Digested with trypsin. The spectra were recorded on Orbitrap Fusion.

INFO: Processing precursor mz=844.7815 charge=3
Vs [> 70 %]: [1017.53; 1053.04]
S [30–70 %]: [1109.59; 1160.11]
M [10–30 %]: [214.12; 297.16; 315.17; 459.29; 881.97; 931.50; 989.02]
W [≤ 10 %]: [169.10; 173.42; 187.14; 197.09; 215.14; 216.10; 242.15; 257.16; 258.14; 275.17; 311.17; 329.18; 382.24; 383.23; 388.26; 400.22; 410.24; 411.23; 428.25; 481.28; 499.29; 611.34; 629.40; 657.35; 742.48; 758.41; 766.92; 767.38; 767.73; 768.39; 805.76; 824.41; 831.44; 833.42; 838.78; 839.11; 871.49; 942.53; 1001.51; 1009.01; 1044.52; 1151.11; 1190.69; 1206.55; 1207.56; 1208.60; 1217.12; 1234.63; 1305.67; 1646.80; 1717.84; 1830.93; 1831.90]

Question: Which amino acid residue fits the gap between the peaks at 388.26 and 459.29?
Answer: Gap of 71.03 observed, consistent with residue mass 71.04 for alanine (A).

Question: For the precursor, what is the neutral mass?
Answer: Multiplying (m/z − 1.00728) by 3 gives a neutral mass of 2531.323 Da.

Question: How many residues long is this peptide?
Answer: 23 residues in total.

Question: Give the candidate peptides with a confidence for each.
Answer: VNTLAGDVTENLDRYELGIALQK [99%]

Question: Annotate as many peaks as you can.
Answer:
ion	m/z
int(TL-CO)	187.14
b(2)-NH3	197.09
b(2)	214.12
int(TL)	215.14
int(NT)	216.10
int(LQ)	242.15
y(2)-H2O	257.16
y(2)-NH3	258.14
y(2)	275.17
b(3)-H2O	297.16
int(NTL-H2O)	311.17
b(3)	315.17
int(NTL)	329.18
y(3)	388.26
int(NTLA)	400.22
b(4)-H2O	410.24
b(4)	428.25
y(4)	459.29
b(5)-H2O	481.28
b(5)	499.29
y(6)	629.40
y(7)	742.48
y(13)-NH3^2	758.41
y(13)^2	766.92
y(14)^2	831.44
precursor-H2O^3	838.78
precursor-NH3^3	839.11
y(15)^2	881.97
y(16)^2	931.50
y(17)^2	989.02
y(18)-NH3^2	1009.01
y(18)^2	1017.53
y(19)-NH3^2	1044.52
y(19)^2	1053.04
y(20)^2	1109.59
y(21)-H2O^2	1151.11
y(21)^2	1160.11
y(10)	1190.69
y(22)^2	1217.12

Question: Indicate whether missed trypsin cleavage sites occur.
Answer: The count is 1, after R14.

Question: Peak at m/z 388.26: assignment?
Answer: That's y(3) at m/z 388.26, in other words the last 3 residues (LQK), charge 1+.